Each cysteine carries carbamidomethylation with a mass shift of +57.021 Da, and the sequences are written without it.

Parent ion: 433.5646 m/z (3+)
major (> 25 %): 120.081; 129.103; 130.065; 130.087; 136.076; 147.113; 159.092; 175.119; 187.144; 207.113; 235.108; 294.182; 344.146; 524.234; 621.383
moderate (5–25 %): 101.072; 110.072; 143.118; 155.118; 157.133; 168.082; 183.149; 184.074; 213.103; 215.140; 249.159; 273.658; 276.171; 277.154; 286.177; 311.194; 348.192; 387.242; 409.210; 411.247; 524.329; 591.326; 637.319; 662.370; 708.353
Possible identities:
* KLYWALDDFK - near certain, 99%
Mods: none | Molecular formula: C64H91N13O16 | Calculated monoisotopic mass: 1297.6707 Da | Mass error: +1.0 ppm | Bond coverage: 6 of 9 | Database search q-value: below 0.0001 | Source protein: Beta-apo-4'-carotenal oxygenase (ylo-1, Q1K615) | Protein positions: 47-56 | Observed mass: 1297.672 Da
Peak identities: 294.182 = y2 | 129.103 = y1-H2O | 120.081 = imm. F | 147.113 = y1 | 136.076 = imm. Y | 159.092 = imm. W | 524.234 = y4 | 344.146 = int(LDD) | 130.087 = y1-NH3 | 637.319 = y5 | 409.210 = y3 | 277.154 = y2-NH3 | 591.326 = b4 | 662.370 = b5 | 387.242 = b3-H2O | 708.353 = y6 | 276.171 = y2-H2O

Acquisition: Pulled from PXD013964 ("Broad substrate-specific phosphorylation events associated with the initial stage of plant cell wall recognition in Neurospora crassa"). This sample is of Neurospora crassa origin. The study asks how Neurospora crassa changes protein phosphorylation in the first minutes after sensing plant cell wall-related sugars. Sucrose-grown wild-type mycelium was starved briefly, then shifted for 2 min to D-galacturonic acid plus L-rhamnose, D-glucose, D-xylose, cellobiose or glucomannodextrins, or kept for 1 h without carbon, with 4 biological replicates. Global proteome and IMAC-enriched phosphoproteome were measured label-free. Sample details: strain: FGSC 2489; genotype: wild type; medium: Vogel's salts, pre-grown on 2% sucrose; treatment: D-galacturonic acid + L-rhamnose; dose: 1 mM each; time: 2 minute. The digest was prepared with trypsin. Recorded on Q Exactive.